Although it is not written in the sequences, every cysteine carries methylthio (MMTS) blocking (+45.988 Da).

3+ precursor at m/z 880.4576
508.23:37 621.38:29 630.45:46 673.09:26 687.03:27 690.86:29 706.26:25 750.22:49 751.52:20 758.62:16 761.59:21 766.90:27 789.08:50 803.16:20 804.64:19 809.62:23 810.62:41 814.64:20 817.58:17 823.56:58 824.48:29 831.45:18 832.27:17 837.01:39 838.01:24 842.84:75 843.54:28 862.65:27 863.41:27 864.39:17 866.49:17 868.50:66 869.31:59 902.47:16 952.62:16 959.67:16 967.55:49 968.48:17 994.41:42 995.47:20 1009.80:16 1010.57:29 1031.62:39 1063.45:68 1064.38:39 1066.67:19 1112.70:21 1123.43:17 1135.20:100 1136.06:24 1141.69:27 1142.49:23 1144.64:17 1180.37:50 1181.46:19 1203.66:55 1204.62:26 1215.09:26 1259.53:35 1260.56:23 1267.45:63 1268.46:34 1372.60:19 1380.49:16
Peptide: LPFGYKDLEPVISGEIMELHHSK
Probability correct: 0.99
Alternative assignments: nothing close
Modified residues: none
Monoisotopic mass: 2638.3465 Da
Error: +1.7 ppm
Backbone bonds with an ion: 16 of 22
Neutral mass: 2638.351 Da
Identified fragments:
508.23 37 y4
621.38 29 y5 or b11-H2O++
630.45 46 b11++
673.09 26 unknown
687.03 27 b12++
690.86 29 y12++
706.26 25 b6
750.22 49 y6
751.52 20 unknown
758.62 16 unknown
761.59 21 y20+++
766.90 27 unknown
789.08 50 y14++
803.16 20 unknown
804.64 19 unknown
809.62 23 unknown
810.62 41 y21+++
814.64 20 unknown
817.58 17 unknown
823.56 58 b15++
824.48 29 unknown
831.45 18 unknown
832.27 17 unknown
837.01 39 unknown
838.01 24 unknown
842.84 75 y22+++
843.54 28 unknown
862.65 27 unknown
863.41 27 unknown
864.39 17 unknown
866.49 17 unknown
868.50 66 unknown
869.31 59 unknown
902.47 16 unknown
952.62 16 unknown
959.67 16 unknown
967.55 49 y17++
968.48 17 unknown
994.41 42 y8
995.47 20 y8 13C
1009.80 16 b18++
1010.57 29 unknown
1031.62 39 y18++
1063.45 68 b9
1064.38 39 b9 13C
1066.67 19 b19++
1112.70 21 unknown
1123.43 17 y9
1135.20 100 b20++
1136.06 24 unknown
1141.69 27 y20++
1142.49 23 unknown
1144.64 17 unknown
1180.37 50 y10
1181.46 19 y10 13C
1203.66 55 b21++
1204.62 26 unknown
1215.09 26 y21++
1259.53 35 b11
1260.56 23 b11 13C
1267.45 63 y11
1268.46 34 y11 13C
1372.60 19 b12
1380.49 16 y12

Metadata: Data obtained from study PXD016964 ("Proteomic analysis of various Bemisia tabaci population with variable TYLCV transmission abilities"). Sample species: Bemisia tabaci. Sample conditions: material: whole adult insects; medium: cotton seedlings. The peptides result from digestion with trypsin. Instrument of acquisition: LTQ Orbitrap Velos. Low-resolution MS/MS; allow 0.5 m/z on fragment masses.